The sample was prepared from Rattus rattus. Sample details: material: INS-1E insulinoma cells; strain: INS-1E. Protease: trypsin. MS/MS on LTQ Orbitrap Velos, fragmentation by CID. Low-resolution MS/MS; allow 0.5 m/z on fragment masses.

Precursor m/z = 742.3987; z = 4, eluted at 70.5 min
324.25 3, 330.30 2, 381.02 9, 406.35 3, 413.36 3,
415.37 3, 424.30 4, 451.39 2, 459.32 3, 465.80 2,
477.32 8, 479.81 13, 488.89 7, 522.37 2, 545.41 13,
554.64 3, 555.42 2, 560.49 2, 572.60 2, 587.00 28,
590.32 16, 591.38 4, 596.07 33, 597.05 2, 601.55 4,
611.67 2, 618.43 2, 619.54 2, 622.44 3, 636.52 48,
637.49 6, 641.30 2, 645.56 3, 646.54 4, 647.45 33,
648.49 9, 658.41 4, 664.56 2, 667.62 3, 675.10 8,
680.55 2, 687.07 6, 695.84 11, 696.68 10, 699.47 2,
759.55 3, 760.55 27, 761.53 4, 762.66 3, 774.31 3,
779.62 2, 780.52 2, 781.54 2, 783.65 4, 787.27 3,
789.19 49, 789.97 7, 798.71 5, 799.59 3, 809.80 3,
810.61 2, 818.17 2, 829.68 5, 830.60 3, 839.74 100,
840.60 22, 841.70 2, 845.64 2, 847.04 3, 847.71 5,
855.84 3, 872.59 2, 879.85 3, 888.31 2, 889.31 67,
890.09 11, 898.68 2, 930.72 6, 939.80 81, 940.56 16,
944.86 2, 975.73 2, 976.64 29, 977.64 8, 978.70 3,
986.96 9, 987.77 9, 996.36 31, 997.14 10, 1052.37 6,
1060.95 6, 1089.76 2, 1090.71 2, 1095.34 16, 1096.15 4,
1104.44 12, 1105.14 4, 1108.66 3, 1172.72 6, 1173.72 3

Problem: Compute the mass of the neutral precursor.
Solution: 2965.566 Da, which is the difference m/z − 1.00728 multiplied by 4.

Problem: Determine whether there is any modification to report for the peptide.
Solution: Yes, record an iTRAQ 8-plex tag on the N-terminus.

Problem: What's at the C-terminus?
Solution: Arginine, R.

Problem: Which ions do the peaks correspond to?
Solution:
675.10  y11^2+
789.19  y13^2+
839.74  y14^2+
939.80  y16^2+
996.36  y17^2+
1104.44  y19^2+
406.35  b1
477.32  b2
590.32  b3
647.45  b4
760.55  b5
381.02  b5^2+
976.64  b7
1089.76  b8
545.41  b8^2+
596.07  b9^2+
459.32  b2-H2O
1172.72  b9-H2O
889.31  y7 or y15^2+
591.38  b3 isotope
648.49  b4 isotope
761.53  b5 isotope
977.64  b7 isotope
1173.72  b9-H2O isotope

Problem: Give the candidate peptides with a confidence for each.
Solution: {"[+304.2054]-TALGISELTVTDLFQAIDQEERGR": "near certain"}

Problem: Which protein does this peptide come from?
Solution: Lysophosphatidylcholine acyltransferase 1 (Lpcat1, Q1HAQ0, Rattus norvegicus), residues 447 to 470 (shared; other genes: 1).

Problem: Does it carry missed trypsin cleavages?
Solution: 1 missed: after R22.